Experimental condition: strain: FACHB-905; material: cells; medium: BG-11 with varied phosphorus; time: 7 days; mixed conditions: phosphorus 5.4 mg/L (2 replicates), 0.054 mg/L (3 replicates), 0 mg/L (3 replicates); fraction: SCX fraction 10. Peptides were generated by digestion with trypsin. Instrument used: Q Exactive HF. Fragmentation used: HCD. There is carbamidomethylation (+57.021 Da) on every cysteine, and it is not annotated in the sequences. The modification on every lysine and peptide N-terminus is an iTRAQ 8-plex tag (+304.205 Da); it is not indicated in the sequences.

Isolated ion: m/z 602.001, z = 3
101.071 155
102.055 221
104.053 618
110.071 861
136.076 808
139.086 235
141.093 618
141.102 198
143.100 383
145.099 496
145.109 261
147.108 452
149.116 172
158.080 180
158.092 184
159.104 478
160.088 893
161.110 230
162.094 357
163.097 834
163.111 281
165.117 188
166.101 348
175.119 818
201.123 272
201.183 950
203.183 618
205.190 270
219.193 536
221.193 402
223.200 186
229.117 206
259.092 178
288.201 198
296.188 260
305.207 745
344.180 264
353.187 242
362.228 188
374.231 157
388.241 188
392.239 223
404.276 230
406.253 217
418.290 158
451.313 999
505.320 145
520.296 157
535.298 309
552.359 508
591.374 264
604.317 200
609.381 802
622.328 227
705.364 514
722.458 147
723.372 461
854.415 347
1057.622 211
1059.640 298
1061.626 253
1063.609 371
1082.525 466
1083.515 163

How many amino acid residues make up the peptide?
The peptide is 11 residues long.

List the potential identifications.
TESTMLDLGTK
Probability correct: 0.99

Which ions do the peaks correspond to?
ion	m/z
E immonium	102.055
M immonium	104.053
y3-H2O^2	296.188
intact tag	305.207
b1	406.253
y1	451.313
b2	535.298
y2	552.359
y3-H2O	591.374
b3-H2O	604.317
y3	609.381
b3	622.328
b4-H2O	705.364
y4	722.458
b4	723.372
b5	854.415
y7-H2O	1063.609
b7	1082.525

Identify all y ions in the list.
y1, y2, y3 and y4.